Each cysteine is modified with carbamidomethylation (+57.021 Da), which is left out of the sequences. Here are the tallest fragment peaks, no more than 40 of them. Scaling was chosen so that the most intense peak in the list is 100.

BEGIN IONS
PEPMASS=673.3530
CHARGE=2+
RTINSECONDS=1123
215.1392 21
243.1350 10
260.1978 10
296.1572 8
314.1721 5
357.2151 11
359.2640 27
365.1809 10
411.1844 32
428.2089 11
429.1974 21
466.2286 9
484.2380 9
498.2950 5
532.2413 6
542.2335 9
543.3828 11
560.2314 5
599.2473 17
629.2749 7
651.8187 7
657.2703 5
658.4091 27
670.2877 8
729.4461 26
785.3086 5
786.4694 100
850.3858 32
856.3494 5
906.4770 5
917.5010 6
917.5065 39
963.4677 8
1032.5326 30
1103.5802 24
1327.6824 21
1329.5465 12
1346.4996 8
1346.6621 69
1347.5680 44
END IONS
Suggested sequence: ELADMGADAIVIK [0.99]
Modified residues: none | Formula: C58H100N14O20S | Calculated mass: 1344.6959 Da | Precursor error: -3.3 ppm | Backbone bonds with an ion: 9 of 12 | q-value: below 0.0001 | Protein's organism: Akkermansia muciniphila | Residues whose order the peaks leave open: E1-L2, A9-I10, I12-K13
Fragment ions: 260.1978 is y(2) | 359.2640 is y(3) | 543.3828 is y(5) | 658.4091 is y(6) | 729.4461 is y(7) | 786.4694 is y(8) | 917.5065 is y(9) | 1032.5326 is y(10) | 1103.5802 is y(11) | 243.1350 is b(2) | 314.1721 is b(3) | 429.1974 is b(4) | 560.2314 is b(5) | 296.1572 is b(3)-H2O | 411.1844 is b(4)-H2O | 542.2335 is b(5)-H2O | 599.2473 is b(6)-H2O | 670.2877 is b(7)-H2O | 785.3086 is b(8)-H2O | 856.3494 is b(9)-H2O | 215.1392 is a(2) | 532.2413 is a(5)

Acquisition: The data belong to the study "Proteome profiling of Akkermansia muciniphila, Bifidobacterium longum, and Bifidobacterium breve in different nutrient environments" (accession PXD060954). Sample from Akkermansia muciniphila ATCC BAA-835. The sample: strain: ATCC BAA-835; treatment: monoculture; medium: BHI base medium; material: cell pellet; time: 24 h. Peptides were generated by digestion with trypsin. Mass spectrometer: timsTOF Pro.